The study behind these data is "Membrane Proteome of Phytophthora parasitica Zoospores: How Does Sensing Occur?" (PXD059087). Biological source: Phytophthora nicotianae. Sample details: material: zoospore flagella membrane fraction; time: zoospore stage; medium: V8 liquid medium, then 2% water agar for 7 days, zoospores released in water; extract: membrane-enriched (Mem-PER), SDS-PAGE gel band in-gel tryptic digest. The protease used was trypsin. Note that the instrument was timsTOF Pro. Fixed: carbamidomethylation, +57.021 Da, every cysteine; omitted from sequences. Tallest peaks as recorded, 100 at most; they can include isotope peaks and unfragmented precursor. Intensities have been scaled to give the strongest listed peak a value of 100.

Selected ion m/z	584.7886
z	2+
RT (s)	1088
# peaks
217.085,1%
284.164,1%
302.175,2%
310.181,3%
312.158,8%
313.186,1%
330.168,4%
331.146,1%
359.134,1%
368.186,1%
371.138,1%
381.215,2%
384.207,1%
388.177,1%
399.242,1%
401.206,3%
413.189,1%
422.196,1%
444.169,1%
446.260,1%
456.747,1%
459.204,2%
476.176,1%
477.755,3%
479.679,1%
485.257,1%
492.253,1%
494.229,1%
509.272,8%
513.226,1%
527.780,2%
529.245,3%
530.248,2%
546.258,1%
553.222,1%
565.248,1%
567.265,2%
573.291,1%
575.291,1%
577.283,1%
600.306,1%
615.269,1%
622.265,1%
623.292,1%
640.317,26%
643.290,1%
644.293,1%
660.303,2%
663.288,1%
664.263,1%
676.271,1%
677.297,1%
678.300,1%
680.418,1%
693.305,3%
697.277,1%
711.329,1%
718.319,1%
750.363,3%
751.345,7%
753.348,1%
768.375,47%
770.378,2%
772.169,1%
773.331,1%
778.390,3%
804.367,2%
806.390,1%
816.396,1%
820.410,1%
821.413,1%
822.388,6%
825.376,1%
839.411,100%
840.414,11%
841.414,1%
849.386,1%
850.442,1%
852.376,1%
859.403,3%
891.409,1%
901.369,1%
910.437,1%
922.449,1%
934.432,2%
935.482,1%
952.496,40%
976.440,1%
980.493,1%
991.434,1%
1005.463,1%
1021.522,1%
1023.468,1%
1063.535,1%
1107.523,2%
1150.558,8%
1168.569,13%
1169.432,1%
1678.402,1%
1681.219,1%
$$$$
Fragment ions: y7 (839.41); y6 (768.38); y8 (952.50); y5 (640.32); parent (1168.57); y7 isotope (840.41); b3-H2O (312.16); y4 (509.27); y6-NH3 (751.35); y7-NH3 (822.39); b3 (330.17); y2 (310.18); b8 (859.40); b4 (401.21); y3 (381.22); a3 (302.18); b6 (660.30); AQMQ internal (459.20); b2 (217.09); y7 2nd isotope (841.41); y5-NH3 (623.29); y4-NH3 (492.25); IAQ internal (313.19); AQM internal (331.15)
Possible identities:
1. DTIAQMQAYK (prob. 99%)
Modifications: none
Calculated monoisotopic mass: 1167.5594 Da
Matched intensity: 78%
Bonds covered: 7 of 9
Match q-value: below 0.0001
Observed mass: 1167.563 Da
Order not fixed by the main ion series: D1-T2, Y9-K10